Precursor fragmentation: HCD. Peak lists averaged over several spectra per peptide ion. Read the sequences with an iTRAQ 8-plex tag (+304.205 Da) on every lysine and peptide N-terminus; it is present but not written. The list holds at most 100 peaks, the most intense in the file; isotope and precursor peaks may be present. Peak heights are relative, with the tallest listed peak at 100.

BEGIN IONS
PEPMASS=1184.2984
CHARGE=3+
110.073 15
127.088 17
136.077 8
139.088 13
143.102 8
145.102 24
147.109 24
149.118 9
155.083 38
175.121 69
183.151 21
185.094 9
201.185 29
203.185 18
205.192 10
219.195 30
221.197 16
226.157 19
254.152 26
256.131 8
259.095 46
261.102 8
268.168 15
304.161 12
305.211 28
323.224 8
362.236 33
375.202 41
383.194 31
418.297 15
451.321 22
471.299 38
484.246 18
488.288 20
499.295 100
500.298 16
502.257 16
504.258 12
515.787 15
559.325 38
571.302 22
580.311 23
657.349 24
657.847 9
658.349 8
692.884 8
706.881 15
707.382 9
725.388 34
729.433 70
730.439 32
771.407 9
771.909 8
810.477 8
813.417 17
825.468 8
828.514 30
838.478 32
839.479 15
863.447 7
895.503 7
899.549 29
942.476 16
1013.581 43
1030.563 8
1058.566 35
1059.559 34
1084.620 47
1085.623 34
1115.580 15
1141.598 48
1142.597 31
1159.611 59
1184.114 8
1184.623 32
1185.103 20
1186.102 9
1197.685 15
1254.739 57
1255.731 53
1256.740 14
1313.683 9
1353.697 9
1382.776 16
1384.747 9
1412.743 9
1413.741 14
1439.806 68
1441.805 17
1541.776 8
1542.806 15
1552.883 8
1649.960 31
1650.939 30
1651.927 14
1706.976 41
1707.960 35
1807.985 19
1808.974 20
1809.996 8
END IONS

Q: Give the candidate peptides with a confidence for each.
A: GHPEIGYTPGVETTTGPLGQGLANAVGLAIAER
Probability correct: 0.99

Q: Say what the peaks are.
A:
110.073  imm H
127.088  int. PG-CO
136.077  imm Y
155.083  int. PG
175.121  y1
254.152  int. PGV
256.131  int. TPG
268.168  int. GPL
304.161  y2
305.211  tag ion
362.236  b1
375.202  y3
383.194  int. PGVE
471.299  a2
484.246  int. PGVET
488.288  y4
499.295  b2
500.298  b2 M+1
559.325  y5
571.302  b8-H2O^2+
580.311  b8^2+
657.349  b10^2+
657.847  b10^2+ M+1
658.349  b10^2+ M+2
706.881  b11^2+
707.382  b11^2+ M+1
725.388  b4
729.433  y7
730.439  y7 M+1
771.407  b12^2+
771.909  b12^2+ M+1
810.477  y8-H2O
825.468  y17^2+
828.514  y8
838.478  b5
839.479  b5 M+1
863.447  b14-H2O^2+
895.503  b6
899.549  y9
942.476  b16-H2O^2+
1013.581  y10
1030.563  a7
1058.566  b7
1059.559  b7 M+1
1084.620  y11
1085.623  y11 M+1
1141.598  b8-H2O
1142.597  b8-H2O M+1
1159.611  b8
1197.685  y12
1254.739  y13
1255.731  y13 M+1
1256.740  y13 M+2
1313.683  b10
1353.697  b25-NH3^2+
1382.776  y14
1384.747  a11
1412.743  b11
1413.741  y29^2+
1439.806  y15
1541.776  b12
1552.883  y16
1649.960  y17
1650.939  y17 M+1
1651.927  y17 M+2
1706.976  y18
1707.960  y18 M+1
1807.985  y19
1808.974  y19 M+1
1809.996  y19 M+2

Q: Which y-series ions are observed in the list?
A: y1, y2, y3, y4, y5, y7, y8, y9, y10, y11, y12, y13, y14, y15, y16, y17, y18, y19 and y29.